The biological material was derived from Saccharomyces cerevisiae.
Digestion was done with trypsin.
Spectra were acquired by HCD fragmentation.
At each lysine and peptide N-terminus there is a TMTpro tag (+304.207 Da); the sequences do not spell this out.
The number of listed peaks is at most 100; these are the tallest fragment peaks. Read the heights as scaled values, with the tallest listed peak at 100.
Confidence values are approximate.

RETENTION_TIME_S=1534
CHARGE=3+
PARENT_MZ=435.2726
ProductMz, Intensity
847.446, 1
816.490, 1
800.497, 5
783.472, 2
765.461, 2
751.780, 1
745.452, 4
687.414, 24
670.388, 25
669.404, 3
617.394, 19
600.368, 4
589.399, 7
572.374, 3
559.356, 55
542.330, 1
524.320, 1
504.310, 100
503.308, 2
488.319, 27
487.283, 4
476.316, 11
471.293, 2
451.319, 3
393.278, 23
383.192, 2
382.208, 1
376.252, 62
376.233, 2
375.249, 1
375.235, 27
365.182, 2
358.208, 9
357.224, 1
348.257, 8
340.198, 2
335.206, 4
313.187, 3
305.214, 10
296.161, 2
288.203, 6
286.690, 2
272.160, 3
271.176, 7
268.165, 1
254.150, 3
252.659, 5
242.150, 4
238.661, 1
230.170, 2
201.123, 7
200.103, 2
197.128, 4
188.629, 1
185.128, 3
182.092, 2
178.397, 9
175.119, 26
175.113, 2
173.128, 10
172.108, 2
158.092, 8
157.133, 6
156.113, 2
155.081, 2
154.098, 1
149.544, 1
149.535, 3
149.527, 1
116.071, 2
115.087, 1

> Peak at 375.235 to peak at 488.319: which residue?
Gap of 113.084 observed, consistent with residue mass 113.084 for leucine or isoleucine (L/I).

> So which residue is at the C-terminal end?
That is arginine (R).

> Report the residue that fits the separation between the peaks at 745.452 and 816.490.
The difference is 71.038, which corresponds to alanine (A), residue mass 71.037.

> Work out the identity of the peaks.
b2 at 504.31, b1 at 376.25, y5 at 559.36, y4 at 488.32, y3 at 375.24, y1 at 175.12, y6-NH3 at 670.39, y6 at 687.41, b3 at 617.39, a2 at 476.32, intact tag at 305.21, int IS-CO at 173.13, y3-NH3 at 358.21, a1 at 348.26, y1-NH3 at 158.09, y2-NH3 at 271.18, int IS at 201.12, a3 at 589.40, int AI-CO at 157.13, y2 at 288.20, y7 at 800.50, int QL at 242.15, b4 at 745.45, b2-NH3 at 487.28, b3-NH3 at 600.37, y6-H2O^2 at 335.21, int AIS at 272.16, int AIS-H2O at 254.15, y6-H2O at 669.40, int LQA at 313.19, int AI at 185.13, int QA at 200.10, y4-NH3 at 471.29, int QA-CO at 172.11, y7-NH3 at 783.47, b5 at 816.49, y5-NH3 at 542.33, y3-H2O at 357.22

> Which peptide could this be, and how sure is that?
- AQLQAISLR - very high

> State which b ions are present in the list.
b1, b2, b3, b4 and b5.

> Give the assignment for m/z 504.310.
m/z 504.310 = b2; the first 2 residues (AQ), charge 1+.

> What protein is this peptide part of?
DOA4-independent degradation protein 4 (DID4, P36108), residues 84 to 92.